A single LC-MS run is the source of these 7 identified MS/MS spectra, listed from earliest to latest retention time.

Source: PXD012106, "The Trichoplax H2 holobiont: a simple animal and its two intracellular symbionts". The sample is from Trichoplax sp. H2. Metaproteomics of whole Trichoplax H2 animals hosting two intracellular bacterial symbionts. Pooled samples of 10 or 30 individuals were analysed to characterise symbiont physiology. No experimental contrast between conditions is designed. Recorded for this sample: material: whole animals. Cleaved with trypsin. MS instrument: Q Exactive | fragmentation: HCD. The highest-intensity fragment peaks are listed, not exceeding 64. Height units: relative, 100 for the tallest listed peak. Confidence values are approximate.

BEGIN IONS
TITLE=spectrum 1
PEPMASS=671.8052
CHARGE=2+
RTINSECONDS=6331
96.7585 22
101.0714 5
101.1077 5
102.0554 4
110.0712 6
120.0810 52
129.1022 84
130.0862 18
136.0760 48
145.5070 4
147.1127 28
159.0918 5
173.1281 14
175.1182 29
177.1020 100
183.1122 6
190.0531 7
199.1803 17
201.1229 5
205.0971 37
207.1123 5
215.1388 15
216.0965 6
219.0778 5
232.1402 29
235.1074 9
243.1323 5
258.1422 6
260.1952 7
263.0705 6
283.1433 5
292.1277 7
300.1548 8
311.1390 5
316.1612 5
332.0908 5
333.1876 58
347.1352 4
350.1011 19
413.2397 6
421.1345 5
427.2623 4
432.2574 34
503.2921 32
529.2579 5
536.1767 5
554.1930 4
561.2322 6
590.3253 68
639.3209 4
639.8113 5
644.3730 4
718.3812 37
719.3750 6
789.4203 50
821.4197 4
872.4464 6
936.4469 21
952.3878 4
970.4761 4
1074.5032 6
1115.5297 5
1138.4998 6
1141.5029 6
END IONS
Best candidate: GFSDM[Oxidation]AQSAVTGR
Certainty: 99%
Monoisotopic mass: 1341.5983 Da | Cleavages seen: 11 of 12 | Source protein: ATP synthase subunit (TRIADDRAFT_51313, B3RIG8)
Fragment ions: y1 +R (175.1182), y2 +G (232.1402), y3 +T (333.1876), y4 +V (432.2574), y5 +A (503.2921), y6 +S (590.3253), y7 +Q (718.3812), y8 +A (789.4203), y9 +M[Oxidation] (936.4469), y11 +SD (1138.4998), b2 +GF (205.0971), b3 +S (292.1277), b5 +DM[Oxidation] (554.1930), y3-17 (316.1612), b5-18 (536.1767), b6-64 (561.2322), a2 (177.1020), int. VT-28 (173.1281), int. VT-18 (183.1122), int. VT (201.1229), int. FS-28 (207.1123), int. QS (216.0965), int. M[Oxidation]A (219.0778), int. FS (235.1074), int. SAV (258.1422), int. DM[Oxidation] (263.0705), int. SDM[Oxidation]-18 (332.0908), int. M[Oxidation]AQ (347.1352), int. SDM[Oxidation] (350.1011), Q immonium (101.0714), F immonium (120.0810)

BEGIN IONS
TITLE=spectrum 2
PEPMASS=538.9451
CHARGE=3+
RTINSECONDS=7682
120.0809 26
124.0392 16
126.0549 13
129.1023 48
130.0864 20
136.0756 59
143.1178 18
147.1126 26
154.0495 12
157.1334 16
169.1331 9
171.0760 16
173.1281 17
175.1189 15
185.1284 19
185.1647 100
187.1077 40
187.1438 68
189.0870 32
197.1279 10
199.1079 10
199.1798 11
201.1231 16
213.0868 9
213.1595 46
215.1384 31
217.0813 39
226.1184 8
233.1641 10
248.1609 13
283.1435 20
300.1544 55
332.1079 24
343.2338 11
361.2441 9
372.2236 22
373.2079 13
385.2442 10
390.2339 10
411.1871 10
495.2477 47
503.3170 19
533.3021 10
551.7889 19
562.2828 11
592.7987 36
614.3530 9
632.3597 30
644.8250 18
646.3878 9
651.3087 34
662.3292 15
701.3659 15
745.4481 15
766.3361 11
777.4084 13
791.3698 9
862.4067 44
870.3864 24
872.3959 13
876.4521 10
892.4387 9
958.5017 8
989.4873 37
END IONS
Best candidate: KDPPTDSEIEAAITK
Certainty: 90%
Monoisotopic mass: 1613.8148 Da | Cleavages seen: 6 of 14 | Source protein: DEK-C domain-containing protein (TRIADDRAFT_57904, B3S228)
Fragment ions: y1 +K (147.1126), y2 +T (248.1609), y3 +I (361.2441), y5 +AA (503.3170), y6 +E (632.3597), y7 +I (745.4481), b8 (870.3864), y1-18 (129.1023), y1-17 (130.0864), y3-18 (343.2338), y6-18 (614.3530), b2-18 (226.1184)

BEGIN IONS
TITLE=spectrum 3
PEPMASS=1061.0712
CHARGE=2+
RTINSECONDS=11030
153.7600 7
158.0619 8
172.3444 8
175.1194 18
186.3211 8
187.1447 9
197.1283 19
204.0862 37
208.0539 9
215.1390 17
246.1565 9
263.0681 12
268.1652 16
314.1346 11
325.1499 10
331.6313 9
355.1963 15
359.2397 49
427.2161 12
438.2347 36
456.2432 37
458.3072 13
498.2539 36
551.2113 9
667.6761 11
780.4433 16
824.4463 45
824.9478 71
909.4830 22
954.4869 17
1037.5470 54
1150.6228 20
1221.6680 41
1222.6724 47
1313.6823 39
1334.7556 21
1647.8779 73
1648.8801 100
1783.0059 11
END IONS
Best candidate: ITASTPSELAIQENAHVLAR
Certainty: 99%
Monoisotopic mass: 2120.1226 Da | Cleavages seen: 12 of 19 | Source protein: Fructose-bisphosphate aldolase (TRIADDRAFT_38271, B3S803)
Fragment ions: y1 +R (175.1194), y2 +A (246.1565), y3 +L (359.2397), y4 +V (458.3072), y7 +NAH (780.4433), y8 +E (909.4830), y9 +Q (1037.5470), y10 +I (1150.6228), y11 +A (1221.6680), y12 +L (1334.7556), y15 +PSE (1647.8779), y15^2 (824.4463), b2 +IT (215.1390), b2-18 (197.1283), b3-18 (268.1652), b4-18 (355.1963), b5-18 (456.2432), a2 (187.1447), int. PSE (314.1346), int. PSEL (427.2161), int. PSELA (498.2539), y15^2+i (824.9478), y11+i (1222.6724), y15+i (1648.8801)

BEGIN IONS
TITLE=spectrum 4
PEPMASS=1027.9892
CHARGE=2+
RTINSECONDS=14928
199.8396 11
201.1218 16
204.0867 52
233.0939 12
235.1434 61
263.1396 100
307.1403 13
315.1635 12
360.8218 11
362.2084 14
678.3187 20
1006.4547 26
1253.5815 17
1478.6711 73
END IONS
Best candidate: YVVTNPEFVDNVEEIC[Carbamidomethyl]K
Certainty: 90%
Monoisotopic mass: 2053.9667 Da | Cleavages seen: 6 of 16 | Source protein: Luciferin 4-monooxygenase (TRIADDRAFT_56240, B3RXK3)
Fragment ions: y2 +C[Carbamidomethyl]K (307.1403), y5 +EEI (678.3187), y8 +DNV (1006.4547), y12 (1478.6711), b2 +YV (263.1396), b3 +V (362.2084), a2 (235.1434), int. VT (201.1218)

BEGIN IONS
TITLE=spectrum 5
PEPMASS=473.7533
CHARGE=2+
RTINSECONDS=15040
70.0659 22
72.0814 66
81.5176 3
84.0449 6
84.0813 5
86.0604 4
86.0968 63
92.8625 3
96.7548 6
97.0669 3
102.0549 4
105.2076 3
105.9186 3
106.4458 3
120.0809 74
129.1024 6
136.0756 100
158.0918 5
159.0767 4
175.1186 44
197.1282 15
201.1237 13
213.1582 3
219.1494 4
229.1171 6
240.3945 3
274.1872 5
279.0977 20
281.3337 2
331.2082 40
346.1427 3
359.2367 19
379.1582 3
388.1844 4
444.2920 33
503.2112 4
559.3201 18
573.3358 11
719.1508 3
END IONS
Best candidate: [Gln->pyro-Glu]-QLYDLGVR
Certainty: 99%
Monoisotopic mass: 945.4920 Da | Cleavages seen: 5 of 7 | Source protein: Dipeptidase (TRIADDRAFT_63860, B3RVF6)
Fragment ions: y1 +R (175.1186), y2 +V (274.1872), y3 +G (331.2082), y4 +L (444.2920), y5 +D (559.3201), b3 +[Gln->pyro-Glu]-QLY (388.1844), b4 +D (503.2112), y1-17 (158.0918), a1 (84.0449), a2 (197.1282), int. DL-28 (201.1237), int. DL (229.1171), int. YD (279.0977), V immonium (72.0814), L/I immonium (86.0968), Y immonium (136.0756)

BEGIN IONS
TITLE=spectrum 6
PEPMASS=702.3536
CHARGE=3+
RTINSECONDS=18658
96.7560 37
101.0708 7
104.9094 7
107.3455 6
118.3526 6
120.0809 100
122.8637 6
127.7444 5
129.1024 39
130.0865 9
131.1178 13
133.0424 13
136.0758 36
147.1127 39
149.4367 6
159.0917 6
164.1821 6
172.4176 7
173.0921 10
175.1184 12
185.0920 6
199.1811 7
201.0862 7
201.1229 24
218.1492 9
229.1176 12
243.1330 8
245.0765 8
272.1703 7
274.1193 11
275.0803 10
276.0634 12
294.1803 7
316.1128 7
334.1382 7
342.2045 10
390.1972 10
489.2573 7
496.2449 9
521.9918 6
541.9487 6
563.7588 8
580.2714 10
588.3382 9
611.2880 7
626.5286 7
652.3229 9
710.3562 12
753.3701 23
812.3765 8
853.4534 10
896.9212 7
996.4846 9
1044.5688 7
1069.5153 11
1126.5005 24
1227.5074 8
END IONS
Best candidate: RPNQDVTAEDLITYVNEK
Certainty: 90%
Monoisotopic mass: 2104.0437 Da | Cleavages seen: 7 of 17 | Source protein: 4-coumarate--CoA ligase (TRIADDRAFT_37979, B3S1W0)
Fragment ions: y1 +K (147.1127), y3 +NE (390.1972), y5 +YV (652.3229), y6 +T (753.3701), b5 (611.2880), b6 +V (710.3562), b10 (1126.5005), b10^2 (563.7588), y1-18 (129.1024), y1-17 (130.0865), int. AED (316.1128), Q immonium (101.0708), Y immonium (136.0758)

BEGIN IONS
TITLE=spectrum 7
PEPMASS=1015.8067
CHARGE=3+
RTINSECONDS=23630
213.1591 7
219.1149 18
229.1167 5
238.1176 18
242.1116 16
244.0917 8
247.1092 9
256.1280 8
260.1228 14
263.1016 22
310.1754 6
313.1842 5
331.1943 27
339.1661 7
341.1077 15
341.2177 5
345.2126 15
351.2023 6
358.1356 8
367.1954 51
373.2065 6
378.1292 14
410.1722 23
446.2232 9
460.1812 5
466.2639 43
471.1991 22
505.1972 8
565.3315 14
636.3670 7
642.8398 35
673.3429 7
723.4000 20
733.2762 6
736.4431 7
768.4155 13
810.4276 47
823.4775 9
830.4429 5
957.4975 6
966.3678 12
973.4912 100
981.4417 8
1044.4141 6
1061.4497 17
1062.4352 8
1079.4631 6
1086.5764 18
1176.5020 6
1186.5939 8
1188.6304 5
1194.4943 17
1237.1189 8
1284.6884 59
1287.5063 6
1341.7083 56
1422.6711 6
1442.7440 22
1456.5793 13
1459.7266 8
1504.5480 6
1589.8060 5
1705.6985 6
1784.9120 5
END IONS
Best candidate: QDNFSGTTDIDFDFTGPTLYSSAVVGYK
Certainty: 99%
Monoisotopic mass: 3044.3927 Da | Cleavages seen: 19 of 27 | Source protein: Voltage-dependent anion-selective channel protein 2 (TRIADDRAFT_38158, B3S657)
Fragment ions: y2 +YK (310.1754), y3 +G (367.1954), y4 +V (466.2639), y5 +V (565.3315), y6 +A (636.3670), y7 +S (723.4000), y8 +S (810.4276), y9 +Y (973.4912), y10 +L (1086.5764), y12 +PT (1284.6884), y12^2 (642.8398), y13 +G (1341.7083), y14 +T (1442.7440), y15 +F (1589.8060), b2 +QD (244.0917), b3 +N (358.1356), b4 +F (505.1972), b9 (966.3678), b10 +I (1079.4631), b11 +D (1194.4943), b13 +FD (1456.5793), b3-17 (341.1077), b7-17 (733.2762), b10-18 (1061.4497), b10-17 (1062.4352), int. DI (229.1167), int. TGP-18 (238.1176), int. GTT-18 (242.1116), int. TGP (256.1280), int. GTT (260.1228), int. DF (263.1016), int. DFD (378.1292), int. FDF (410.1722)